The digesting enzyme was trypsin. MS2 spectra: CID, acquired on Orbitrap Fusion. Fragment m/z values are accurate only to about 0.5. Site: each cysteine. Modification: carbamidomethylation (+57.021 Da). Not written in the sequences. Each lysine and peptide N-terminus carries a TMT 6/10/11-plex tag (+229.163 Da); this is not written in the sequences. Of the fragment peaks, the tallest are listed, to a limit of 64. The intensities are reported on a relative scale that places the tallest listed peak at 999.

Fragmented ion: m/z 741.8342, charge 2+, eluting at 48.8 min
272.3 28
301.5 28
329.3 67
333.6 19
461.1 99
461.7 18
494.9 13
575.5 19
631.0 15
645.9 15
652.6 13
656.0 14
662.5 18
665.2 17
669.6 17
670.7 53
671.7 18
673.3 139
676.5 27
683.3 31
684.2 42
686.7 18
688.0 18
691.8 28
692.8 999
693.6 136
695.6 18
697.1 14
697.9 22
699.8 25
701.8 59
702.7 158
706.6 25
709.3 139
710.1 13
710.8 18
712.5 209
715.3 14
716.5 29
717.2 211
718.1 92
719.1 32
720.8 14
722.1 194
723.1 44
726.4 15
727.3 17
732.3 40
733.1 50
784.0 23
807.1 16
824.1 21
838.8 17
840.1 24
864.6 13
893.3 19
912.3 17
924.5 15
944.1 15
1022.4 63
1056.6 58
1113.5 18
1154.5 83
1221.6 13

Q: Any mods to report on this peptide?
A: Yes. The peptide carries the following: phosphorylation on S5.

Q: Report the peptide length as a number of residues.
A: Its length is 12 residues.

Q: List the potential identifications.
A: VPCGS[Phospho]PDGAASR
Match confidence: 99%

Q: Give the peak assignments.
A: y5 at 461.1; y7 at 673.3; y11 at 1154.5; b1 at 329.3; b7 at 1022.4; y11-H3PO4 at 1056.6; b5-H3PO4 at 712.5; b7-H3PO4 at 924.5; prec-H3PO4^2 at 692.8

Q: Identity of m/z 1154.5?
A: m/z 1154.5 is assigned as y11, that is, the last 11 residues (PCGSPDGAASR), charge 1+.